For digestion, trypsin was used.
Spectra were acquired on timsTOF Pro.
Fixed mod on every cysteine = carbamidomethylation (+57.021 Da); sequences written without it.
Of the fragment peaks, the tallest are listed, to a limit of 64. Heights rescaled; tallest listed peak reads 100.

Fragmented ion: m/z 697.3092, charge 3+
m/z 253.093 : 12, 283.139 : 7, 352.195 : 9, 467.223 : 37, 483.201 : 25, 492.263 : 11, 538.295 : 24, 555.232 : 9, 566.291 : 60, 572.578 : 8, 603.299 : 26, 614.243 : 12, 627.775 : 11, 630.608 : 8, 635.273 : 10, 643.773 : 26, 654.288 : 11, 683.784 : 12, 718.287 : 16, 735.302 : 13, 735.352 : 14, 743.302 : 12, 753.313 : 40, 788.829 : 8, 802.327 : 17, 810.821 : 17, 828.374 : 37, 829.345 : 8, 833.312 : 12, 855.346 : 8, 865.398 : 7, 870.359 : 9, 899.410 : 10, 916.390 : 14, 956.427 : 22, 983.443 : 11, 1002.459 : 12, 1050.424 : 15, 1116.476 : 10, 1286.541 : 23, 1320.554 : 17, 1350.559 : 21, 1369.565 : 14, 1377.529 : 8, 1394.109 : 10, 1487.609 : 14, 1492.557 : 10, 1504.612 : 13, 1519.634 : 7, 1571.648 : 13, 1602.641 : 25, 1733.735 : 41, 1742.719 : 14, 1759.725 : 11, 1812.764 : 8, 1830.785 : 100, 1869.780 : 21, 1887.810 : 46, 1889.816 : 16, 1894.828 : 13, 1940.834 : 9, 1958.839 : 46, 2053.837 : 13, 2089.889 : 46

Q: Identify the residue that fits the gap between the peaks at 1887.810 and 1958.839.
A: A residue mass of 71.037, that of alanine (A), matches the observed gap of 71.029.

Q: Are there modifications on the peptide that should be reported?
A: Negative.

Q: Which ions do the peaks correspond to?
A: 492.263 = y4 | 735.352 = y6 | 1116.476 = y9 | 753.313 = y12++ | 810.821 = y13++ | 1733.735 = y14 | 1830.785 = y15 | 1887.810 = y16 | 1958.839 = y17 | 603.299 = y5-NH3 | 983.443 = y8-H2O | 1350.559 = y11-H2O | 1487.609 = y12-H2O | 1602.641 = y13-H2O | 802.327 = y13-NH3++ | 1812.764 = y15-H2O | 1869.780 = y16-H2O | 1940.834 = y17-H2O | 2089.889 = precursor | 253.093 = int. DH

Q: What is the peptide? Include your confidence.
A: MAGPLDHDHDHEDQAHHK
ID confidence: 0.90
Next best: none in contention